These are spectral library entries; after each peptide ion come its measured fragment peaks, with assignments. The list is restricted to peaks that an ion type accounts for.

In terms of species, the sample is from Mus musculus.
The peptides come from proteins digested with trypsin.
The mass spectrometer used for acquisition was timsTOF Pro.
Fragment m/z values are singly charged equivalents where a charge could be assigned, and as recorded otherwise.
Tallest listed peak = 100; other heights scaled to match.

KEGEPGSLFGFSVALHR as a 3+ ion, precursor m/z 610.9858
[242.114, 5] [int(PGS)], [248.651, 5] [y4 2+], [355.195, 4] [int(PGSL)], [390.694, 8] [b8-H2O 2+], [425.256, 14] [y3], [444.206, 18] [b4], [496.297, 40] [y4], [573.819, 6] [y10 2+], [595.362, 21] [y5], [598.279, 15] [b6]
[667.301, 31] [b7-H2O], [682.395, 98] [y6], [685.317, 23] [b7], [770.402, 10] [a8], [780.390, 6] [b8-H2O], [798.400, 66] [b8], [811.458, 6] [y7-H2O], [829.467, 16] [y7], [886.488, 100] [y8], [1002.485, 26] [b10]
[1033.546, 18] [y9], [1387.743, 24] [y13]
Posterior probability: 99%